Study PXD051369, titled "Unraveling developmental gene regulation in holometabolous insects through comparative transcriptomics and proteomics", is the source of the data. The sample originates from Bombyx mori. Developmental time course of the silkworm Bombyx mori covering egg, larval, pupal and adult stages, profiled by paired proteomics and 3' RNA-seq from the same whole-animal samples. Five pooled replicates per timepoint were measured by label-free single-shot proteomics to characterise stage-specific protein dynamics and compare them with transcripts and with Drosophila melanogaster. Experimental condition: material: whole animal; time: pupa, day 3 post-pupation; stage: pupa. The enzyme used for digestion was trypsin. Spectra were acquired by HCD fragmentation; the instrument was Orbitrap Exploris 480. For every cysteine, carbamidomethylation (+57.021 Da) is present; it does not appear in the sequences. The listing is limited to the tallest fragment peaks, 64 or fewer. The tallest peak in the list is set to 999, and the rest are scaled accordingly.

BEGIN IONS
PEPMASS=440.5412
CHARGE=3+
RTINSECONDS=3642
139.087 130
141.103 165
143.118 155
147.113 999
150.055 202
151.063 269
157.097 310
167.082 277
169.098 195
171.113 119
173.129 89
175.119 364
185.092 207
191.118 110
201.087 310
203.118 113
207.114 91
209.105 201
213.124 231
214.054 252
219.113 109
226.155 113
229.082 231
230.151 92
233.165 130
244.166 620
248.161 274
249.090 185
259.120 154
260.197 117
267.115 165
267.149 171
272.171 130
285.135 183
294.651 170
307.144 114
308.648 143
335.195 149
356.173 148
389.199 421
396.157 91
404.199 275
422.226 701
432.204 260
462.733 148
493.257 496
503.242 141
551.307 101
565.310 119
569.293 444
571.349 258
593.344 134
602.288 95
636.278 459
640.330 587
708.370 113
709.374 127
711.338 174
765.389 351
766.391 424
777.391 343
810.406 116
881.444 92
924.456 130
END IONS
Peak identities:
* 147.113 = y1
* 248.161 = y2
* 335.195 = y3
* 422.226 = y4
* 569.293 = y5
* 640.330 = y6
* 777.391 = y7
* 389.199 = y7²⁺
* 924.456 = y8
* 462.733 = y8²⁺
* 249.090 = b2
* 396.157 = b3
* 230.151 = y2-H2O
* 185.092 = b2-CH4SO
* 356.173 = internal FHA
* 432.204 = internal FFH
* 503.242 = internal FFHA
Peptide: TM[+15.9949]FFHAFSSTK - firm, 99%
Modifications: oxidation on M2 | Theoretical neutral mass: 1318.6016 Da | Explained intensity: 36% | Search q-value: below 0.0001